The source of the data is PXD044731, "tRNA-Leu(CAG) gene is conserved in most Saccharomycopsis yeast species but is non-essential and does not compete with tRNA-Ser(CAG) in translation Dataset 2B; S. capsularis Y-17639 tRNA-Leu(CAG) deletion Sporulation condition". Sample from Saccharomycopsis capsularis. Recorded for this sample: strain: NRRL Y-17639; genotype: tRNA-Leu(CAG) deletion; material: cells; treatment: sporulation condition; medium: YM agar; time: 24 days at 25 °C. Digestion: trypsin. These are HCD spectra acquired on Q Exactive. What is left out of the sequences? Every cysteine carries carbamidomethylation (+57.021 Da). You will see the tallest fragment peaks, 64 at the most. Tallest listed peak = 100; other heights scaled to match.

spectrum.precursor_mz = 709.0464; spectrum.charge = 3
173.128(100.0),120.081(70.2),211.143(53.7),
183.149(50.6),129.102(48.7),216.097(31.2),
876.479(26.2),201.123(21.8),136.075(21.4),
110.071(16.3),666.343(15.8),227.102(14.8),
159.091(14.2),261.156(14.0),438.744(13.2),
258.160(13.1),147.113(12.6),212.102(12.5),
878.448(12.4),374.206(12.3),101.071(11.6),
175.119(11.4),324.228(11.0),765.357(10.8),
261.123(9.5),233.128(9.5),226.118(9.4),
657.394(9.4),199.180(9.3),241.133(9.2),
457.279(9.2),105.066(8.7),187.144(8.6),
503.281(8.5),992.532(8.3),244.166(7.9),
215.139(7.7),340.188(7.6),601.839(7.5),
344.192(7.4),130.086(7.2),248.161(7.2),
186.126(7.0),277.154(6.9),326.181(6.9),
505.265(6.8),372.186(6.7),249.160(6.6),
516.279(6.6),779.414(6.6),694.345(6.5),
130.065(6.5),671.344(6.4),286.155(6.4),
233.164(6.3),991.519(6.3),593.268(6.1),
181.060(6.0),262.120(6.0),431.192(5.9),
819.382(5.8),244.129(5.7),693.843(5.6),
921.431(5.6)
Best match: SINTKIPYFNAPIYLENK
How sure: strong
Chemical formula: C100H153N23O28 | Calculated monoisotopic mass: 2124.1255 Da | Bonds covered: 7 of 17 | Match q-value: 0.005 | Measured neutral mass: 2124.117 Da
Peaks accounted for:
imm(F) 120.081
y1-18 129.102
y1-17 130.086
imm(Y) 136.075
y1 147.113
a2 173.128
b2 201.123
y2-17 244.129
y2 261.156
int(NTK-18) 326.181
int(NTK) 344.192
y3-18 372.186
int(IPY) 374.206
y7^2+ 438.744
int(INTK) 457.279
y4 503.281
int(PYFNA) 593.268
b6 657.394
y5 666.343
y7 876.479